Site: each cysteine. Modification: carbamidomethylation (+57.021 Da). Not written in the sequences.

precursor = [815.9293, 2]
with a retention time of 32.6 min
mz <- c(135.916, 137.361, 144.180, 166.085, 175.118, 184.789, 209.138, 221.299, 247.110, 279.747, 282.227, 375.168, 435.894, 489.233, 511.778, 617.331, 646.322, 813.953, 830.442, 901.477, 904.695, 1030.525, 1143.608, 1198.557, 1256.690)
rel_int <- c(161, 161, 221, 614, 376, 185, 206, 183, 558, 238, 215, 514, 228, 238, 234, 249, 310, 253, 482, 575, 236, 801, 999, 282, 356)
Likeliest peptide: VM(ox)QIIEAAIASNAQR
ID confidence: 0.99
Modified residues: oxidation on M2
Protein: Oxidoreductase domain protein (Fjoh_1166, A5FKS2)
Taxon: Flavobacterium johnsoniae
Neutral mass: 1629.844 Da
Fragment matches: {"y1+": 175.118, "b2+": 247.110, "b3+": 375.168, "y6+": 646.322, "y8+": 830.442, "y9+": 901.477, "y10+": 1030.525, "b11+": 1143.608, "y12+": 1256.690}

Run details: The sample is from Flavobacterium johnsoniae UW101. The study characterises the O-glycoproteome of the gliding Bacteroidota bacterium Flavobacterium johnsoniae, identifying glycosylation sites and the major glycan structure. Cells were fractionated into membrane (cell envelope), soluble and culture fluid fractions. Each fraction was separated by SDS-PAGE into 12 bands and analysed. Sample conditions: strain: UW101; material: soluble fraction; extract: SDS-PAGE gel bands, trypsin digest. Cleavage enzyme: trypsin. These spectra were measured on Orbitrap Fusion Lumos.